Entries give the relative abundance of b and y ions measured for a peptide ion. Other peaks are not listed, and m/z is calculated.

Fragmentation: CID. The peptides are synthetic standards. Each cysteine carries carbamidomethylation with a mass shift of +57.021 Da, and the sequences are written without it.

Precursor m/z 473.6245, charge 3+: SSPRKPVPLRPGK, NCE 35
147.113	7 y(1)
175.071	10 b(2)
204.134	1 y(2)
229.148	1 y(4)++
272.124	1 b(3)
301.187	4 y(3)
327.190	1 b(6)++
334.216	93 y(6)++
376.724	14 b(7)++
425.251	10 b(8)++
428.225	1 b(4)
432.277	4 y(8)++
457.288	11 y(4)
496.324	1 y(9)++
556.320	9 b(5)
559.843	5 b(10)++
570.372	9 y(5)
574.375	1 y(10)++
608.370	1 b(11)++
622.901	65 y(11)++
636.880	3 b(12)++
653.373	1 b(6)
667.425	100 y(6)
752.441	35 b(7)
766.493	2 y(7)
849.494	1 b(8)
863.546	1 y(8)
962.578	1 b(9)
991.641	1 y(9)

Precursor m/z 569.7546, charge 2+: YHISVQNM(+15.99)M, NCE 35
251.126	1 b(4)++
297.094	14 y(2)
301.130	15 b(2)
411.137	37 y(3)
414.214	21 b(3)
421.711	4 b(7)++
488.223	1 y(8)++
495.229	100 b(8)++
501.246	9 b(4)
539.195	37 y(4)
600.314	25 b(5)
638.264	8 y(5)
725.296	11 y(6)
728.373	49 b(6)
838.380	11 y(7)
842.416	21 b(7)
975.439	1 y(8)
989.451	10 b(8)

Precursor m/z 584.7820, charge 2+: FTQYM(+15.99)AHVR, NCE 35
175.119	11 y(1)
249.123	10 b(2)
274.187	23 y(2)
315.163	1 y(5)++
377.182	11 b(3)
396.695	3 y(6)++
411.246	30 y(3)
448.192	1 b(7)++
460.724	62 y(7)++
482.283	44 y(4)
511.248	62 y(8)++
540.245	12 b(4)
629.319	43 y(5)
687.281	8 b(5)
758.318	11 b(6)
792.382	100 y(6)
895.377	25 b(7)
920.441	51 y(7)
994.445	31 b(8)
1021.488	6 y(8)

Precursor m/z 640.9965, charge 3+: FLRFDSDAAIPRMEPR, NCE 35
201.111	1 y(3)++
209.134	1 b(3)++
261.160	1 b(2)
272.172	22 y(2)
282.668	1 b(4)++
340.182	1 b(5)++
344.682	1 y(5)++
393.208	1 y(6)++
401.214	1 y(3)
417.261	1 b(3)
441.211	1 b(7)++
449.750	1 y(7)++
485.269	1 y(8)++
520.787	27 y(9)++
532.255	1 y(4)
564.329	1 b(4)
568.790	3 b(10)++
578.301	2 y(10)++
617.317	1 b(11)++
621.817	5 y(11)++
679.330	6 y(12)++
679.356	6 b(5)
688.356	1 y(5)
695.367	3 b(12)++
752.864	3 y(13)++
760.888	5 b(13)++
766.388	1 b(6)
785.409	1 y(6)
825.409	100 b(14)++
830.915	1 y(14)++
873.935	1 b(15)++
881.415	17 b(7)
887.457	1 y(15)++
898.493	1 y(7)
952.452	1 b(8)
1023.489	2 b(9)
1136.573	1 b(10)
1155.594	1 y(10)
1233.626	1 b(11)

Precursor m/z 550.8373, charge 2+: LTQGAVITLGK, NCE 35
204.134	5 y(2)
215.139	15 b(2)
317.218	6 y(3)
343.198	5 b(3)
351.231	1 y(7)++
400.219	4 b(4)
418.266	29 y(4)
443.771	100 y(9)++
471.256	10 b(5)
494.295	26 y(10)++
531.350	25 y(5)
570.325	6 b(6)
630.419	26 y(6)
683.409	11 b(7)
701.456	12 y(7)
758.477	75 y(8)
784.456	4 b(8)
886.536	66 y(9)
897.540	5 b(9)
954.562	2 b(10)
987.583	3 y(10)

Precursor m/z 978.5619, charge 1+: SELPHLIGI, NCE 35
302.207	1 y(3)
330.166	1 b(3)
415.292	1 y(4)
427.219	1 b(4)
552.350	3 y(5)
564.278	8 b(5)
649.403	37 y(6)
677.362	47 b(6)
762.487	20 y(7)
790.446	100 b(7)
847.467	17 b(8)
891.530	1 y(8)

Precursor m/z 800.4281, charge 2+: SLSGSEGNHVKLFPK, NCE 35
244.166	17 y(2)
288.155	2 b(3)
345.177	2 b(4)
391.234	17 y(3)
432.209	1 b(5)
435.191	1 b(9)++
504.318	12 y(4)
520.306	3 y(9)++
548.773	2 b(11)++
561.251	4 b(6)
584.827	4 y(10)++
605.315	7 b(12)++
618.273	2 b(7)
628.343	6 y(11)++
632.413	21 y(5)
656.854	16 y(12)++
678.849	24 b(13)++
700.370	60 y(13)++
727.375	7 b(14)++
731.481	14 y(6)
732.316	7 b(8)
868.540	12 y(7)
869.375	12 b(9)
968.443	32 b(10)
982.583	4 y(8)
1039.605	26 y(9)
1096.538	18 b(11)
1168.647	6 y(10)
1209.622	15 b(12)
1255.679	2 y(11)
1312.701	3 y(12)
1356.691	100 b(13)
1399.733	7 y(13)

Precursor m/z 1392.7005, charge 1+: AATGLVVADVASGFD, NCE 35
414.235	1 b(5)
425.167	1 y(4)
496.204	2 y(5)
513.303	5 b(6)
612.372	4 b(7)
683.409	10 b(8)
710.299	2 y(7)
781.336	8 y(8)
798.436	18 b(9)
880.405	14 y(9)
897.504	40 b(10)
968.541	28 b(11)
979.473	3 y(10)
1055.573	20 b(12)
1112.595	22 b(13)
1250.626	5 y(13)
1259.663	100 b(14)
1321.663	1 y(14)

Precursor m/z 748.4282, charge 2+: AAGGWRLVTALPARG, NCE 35
232.140	1 y(2)
303.178	1 y(3)
343.203	1 y(7)++
392.737	1 y(8)++
400.230	20 y(4)
406.232	1 b(8)++
443.204	4 b(5)
449.279	4 y(9)++
492.275	3 b(10)++
513.314	11 y(5)
527.330	7 y(10)++
584.352	16 y(6)
597.343	7 b(12)++
599.305	17 b(6)
620.370	13 y(11)++
677.391	12 y(13)++
685.399	32 y(7)
710.912	100 b(14)++
712.389	28 b(7)
784.468	20 y(8)
811.457	8 b(8)
897.552	28 y(9)
912.505	7 b(9)
983.542	15 b(10)
1053.653	3 y(10)
1096.626	56 b(11)
1193.679	2 b(12)
1264.716	4 b(13)
1296.754	1 y(12)
1424.812	1 y(14)

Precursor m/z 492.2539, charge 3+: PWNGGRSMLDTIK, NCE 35
147.113	4 y(1)
181.126	1 y(3)++
238.639	1 y(4)++
260.197	2 y(2)
284.139	14 b(2)
295.181	1 y(5)++
334.667	2 b(6)++
361.245	16 y(3)
378.183	4 b(7)++
398.182	3 b(3)
404.218	2 y(7)++
443.703	6 b(8)++
455.204	8 b(4)
476.271	7 y(4)
482.268	1 y(8)++
500.245	4 b(9)++
512.225	2 b(5)
539.290	11 y(10)++
557.759	25 b(10)++
589.356	3 y(5)
596.311	100 y(11)++
608.282	12 b(11)++
664.824	3 b(12)++
668.326	1 b(6)
689.351	60 y(12)++
720.396	4 y(6)
755.358	1 b(7)
807.428	1 y(7)
963.529	1 y(8)
999.483	1 b(9)
1114.510	1 b(10)
1215.557	1 b(11)